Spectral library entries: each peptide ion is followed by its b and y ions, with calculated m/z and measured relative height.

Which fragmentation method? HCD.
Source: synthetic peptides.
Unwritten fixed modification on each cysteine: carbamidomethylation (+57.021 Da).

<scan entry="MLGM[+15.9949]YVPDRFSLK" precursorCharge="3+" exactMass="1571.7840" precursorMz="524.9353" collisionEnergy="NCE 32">
<mz>147.113 245.132 260.197 302.153 325.703 347.229 431.743 449.189 481.277 494.297 562.809 636.326 650.398 664.837 721.379 765.425 862.478 961.547 1124.610</mz>
<int>0.15 0.16 0.05 0.06 0.02 0.02 0.18 0.02 0.08 0.01 0.13 0.10 0.09 0.74 0.25 0.02 1.00 0.12 0.14</int>
<annotation>"y1" "b2" "y2" "b3" "y5^2" "y3" "y7^2" "b4" "y8^2" "y4" "y9^2" "y10^2" "y5" "y11^2" "y12^2" "y6" "y7" "y8" "y9"</annotation>
</scan>

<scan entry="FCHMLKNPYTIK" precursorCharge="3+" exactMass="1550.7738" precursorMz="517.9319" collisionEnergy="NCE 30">
<mz>147.113 260.197 308.106 311.184 361.245 368.205 409.196 432.253 445.165 466.217 488.795 514.744 524.308 554.315 576.206 596.276 621.361 622.845 646.799 689.290 702.860 735.404 817.385 863.499 931.428 976.583 1107.623</mz>
<int>0.34 0.11 0.15 0.39 0.20 0.03 0.08 0.07 0.29 0.26 0.03 0.05 0.15 0.09 0.28 0.03 1.00 0.51 0.06 0.33 0.34 0.29 0.08 0.09 0.06 0.11 0.06</int>
<annotation>"y1" "y2" "b2" "y5^2" "y3" "y6^2" "b6^2" "y7^2" "b3" "b7^2" "y8^2" "b8^2" "y4" "y9^2" "b4" "b9^2" "y5" "y10^2" "b10^2" "b5" "y11^2" "y6" "b6" "y7" "b7" "y8" "y9"</annotation>
</scan>

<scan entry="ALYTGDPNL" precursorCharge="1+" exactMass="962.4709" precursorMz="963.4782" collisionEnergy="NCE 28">
<mz>185.128 246.145 343.198 348.192 449.239 458.225 506.261 515.246 616.294 621.288 718.341 779.357 832.384</mz>
<int>0.05 0.07 1.00 0.11 0.08 0.12 0.02 0.04 0.11 0.18 0.01 0.11 0.04</int>
<annotation>"b2" "y2" "y3" "b3" "b4" "y4" "b5" "y5" "y6" "b6" "b7" "y7" "b8"</annotation>
</scan>

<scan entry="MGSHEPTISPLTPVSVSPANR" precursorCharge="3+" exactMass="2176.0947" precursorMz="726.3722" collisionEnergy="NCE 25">
<mz>175.119 457.252 463.756 470.713 514.280 519.240 542.203 544.284 575.782 619.349 626.306 643.352 662.865 674.832 724.366 730.384 829.453 853.387 926.505 940.419 1027.553 1150.556 1251.604</mz>
<int>0.04 0.24 0.81 0.05 0.24 0.15 0.11 0.29 0.08 0.11 0.29 0.16 0.08 0.08 0.04 0.51 0.09 0.17 1.00 0.42 0.10 0.13 0.40</int>
<annotation>"y1" "y4" "y9^2" "b9^2" "y10^2" "b10^2" "b5" "y5" "b11^2" "y12^2" "b12^2" "y6" "y13^2" "b13^2" "b14^2" "y7" "y8" "b8" "y9" "b9" "y10" "b11" "b12"</annotation>
</scan>

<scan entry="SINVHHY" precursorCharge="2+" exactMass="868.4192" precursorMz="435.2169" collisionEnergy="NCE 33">
<mz>182.081 201.123 315.166 319.140 335.159 391.701 456.199 551.294 555.267 669.310 782.394</mz>
<int>0.13 0.29 0.13 1.00 0.08 0.04 0.49 0.03 0.13 0.78 0.04</int>
<annotation>"y1" "b2" "b3" "y2" "y5^2" "y6^2" "y3" "b5" "y4" "y5" "y6"</annotation>
</scan>

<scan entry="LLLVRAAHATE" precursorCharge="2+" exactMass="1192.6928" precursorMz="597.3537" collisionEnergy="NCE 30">
<mz>148.060 227.175 249.108 320.145 340.259 437.785 457.204 473.303 484.270 523.827 540.812 737.503 755.379 854.448 874.562 945.599 967.532</mz>
<int>0.13 0.40 0.35 0.11 0.07 1.00 0.15 0.94 0.24 0.72 0.16 0.40 0.17 0.25 0.45 0.29 0.41</int>
<annotation>"y1" "b2" "y2" "y3" "b3" "b8^2" "y4" "b9^2" "y9^2" "b10^2" "y10^2" "b7" "y7" "y8" "b8" "b9" "y9"</annotation>
</scan>

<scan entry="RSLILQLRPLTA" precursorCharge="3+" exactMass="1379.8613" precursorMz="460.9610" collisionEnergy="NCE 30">
<mz>191.103 357.224 401.239 470.309 490.822 539.348 557.341 583.393 595.890 646.414 670.425 711.451 798.483</mz>
<int>0.19 0.06 0.04 0.42 0.29 0.08 0.15 0.28 1.00 0.37 0.25 0.13 0.17</int>
<annotation>"y2" "b3" "y4" "b4" "b8^2" "b9^2" "y5" "b5" "b10^2" "b11^2" "y6" "b6" "y7"</annotation>
</scan>

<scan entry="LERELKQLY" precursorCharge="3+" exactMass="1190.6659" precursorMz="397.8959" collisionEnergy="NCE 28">
<mz>182.081 243.134 264.642 295.165 385.232 399.235 423.224 449.261 475.277 505.803 528.278 539.798 551.319 641.362 769.457 897.515</mz>
<int>0.94 0.05 0.02 0.14 0.13 0.06 0.03 1.00 0.21 0.68 0.23 0.97 0.10 0.35 0.53 0.13</int>
<annotation>"y1" "b2" "b4^2" "y2" "b6^2" "b3" "y3" "b7^2" "y7^2" "b8^2" "b4" "y8^2" "y4" "b5" "b6" "b7"</annotation>
</scan>

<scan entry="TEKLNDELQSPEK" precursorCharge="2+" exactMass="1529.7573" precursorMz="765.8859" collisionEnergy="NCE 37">
<mz>147.113 231.098 276.155 359.193 373.208 460.240 472.277 586.320 588.299 650.841 701.383 715.362 830.425 943.473 945.452 1059.495 1158.564 1172.579 1300.674</mz>
<int>0.24 0.22 0.15 0.11 1.00 0.78 0.36 0.06 0.22 0.35 0.22 0.02 0.29 0.02 0.26 0.67 0.02 0.45 0.10</int>
<annotation>"y1" "b2" "y2" "b3" "y3" "y4" "b4" "b5" "y5" "y11^2" "y6" "y12^2" "y7" "b8" "y8" "y9" "b10" "y10" "y11"</annotation>
</scan>

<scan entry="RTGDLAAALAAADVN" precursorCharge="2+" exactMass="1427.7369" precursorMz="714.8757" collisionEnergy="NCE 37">
<mz>133.061 232.129 343.185 347.156 378.704 418.193 430.204 435.246 470.764 506.283 543.289 614.326 685.363 756.400 869.484 940.521 1011.558 1082.595 1197.622</mz>
<int>0.32 0.17 0.25 0.02 0.66 0.01 0.22 0.63 0.35 0.04 0.04 0.10 0.32 1.00 0.35 0.26 0.11 0.05 0.49</int>
<annotation>"y1" "y2" "b7^2" "y3" "b8^2" "y4" "b4" "b9^2" "b10^2" "b11^2" "b5" "b6" "b7" "b8" "b9" "b10" "b11" "b12" "b13"</annotation>
</scan>

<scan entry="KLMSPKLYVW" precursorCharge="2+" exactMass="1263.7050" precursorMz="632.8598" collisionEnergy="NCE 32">
<mz>205.097 242.186 304.166 373.227 399.749 460.259 481.281 530.815 557.312 685.407 708.408 798.491 805.461 892.493 961.554 1023.533 1060.622 1136.617</mz>
<int>1.00 0.17 0.36 0.20 0.04 0.19 0.17 0.13 0.22 0.29 0.04 0.25 0.33 0.16 0.49 0.30 0.51 0.16</int>
<annotation>"y1" "b2" "y2" "b3" "b7^2" "b4" "b8^2" "b9^2" "b5" "b6" "y5" "b7" "y6" "y7" "b8" "y8" "b9" "y9"</annotation>
</scan>

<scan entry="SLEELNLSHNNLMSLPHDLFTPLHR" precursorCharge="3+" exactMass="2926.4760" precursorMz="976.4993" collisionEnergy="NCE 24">
<mz>616.830 952.994 965.478 998.542 1021.523 1023.511 1065.039 1079.533 1232.653 1695.837</mz>
<int>1.00 0.29 0.29 0.14 0.29 0.14 0.43 0.14 0.57 0.14</int>
<annotation>"y10^2" "y16^2" "b17^2" "y8" "y17^2" "b9" "y18^2" "b19^2" "y10" "b15"</annotation>
</scan>

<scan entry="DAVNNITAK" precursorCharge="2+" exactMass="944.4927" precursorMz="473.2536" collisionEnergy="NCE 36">
<mz>147.113 187.071 218.150 286.140 319.198 432.282 546.325 627.310 660.367 759.436</mz>
<int>0.33 1.00 0.33 0.05 0.91 0.22 0.28 0.02 0.86 0.29</int>
<annotation>"y1" "b2" "y2" "b3" "y3" "y4" "y5" "b6" "y6" "y7"</annotation>
</scan>

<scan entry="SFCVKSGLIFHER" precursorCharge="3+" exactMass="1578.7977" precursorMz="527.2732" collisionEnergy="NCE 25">
<mz>175.119 221.114 235.108 294.648 304.162 351.190 395.138 441.220 479.759 494.207 543.806 588.289 593.341 673.356 701.373 746.890 766.355 879.439 958.510 992.523 1139.592</mz>
<int>0.03 0.04 0.13 0.17 0.04 0.08 0.07 0.15 0.06 0.01 0.18 0.36 0.25 1.00 0.08 0.04 0.01 0.21 0.04 0.09 0.01</int>
<annotation>"y1" "y3^2" "b2" "y4^2" "y2" "y5^2" "b3" "y3" "y8^2" "b4" "y9^2" "y4" "y10^2" "y11^2" "y5" "y12^2" "b7" "b8" "y8" "b9" "b10"</annotation>
</scan>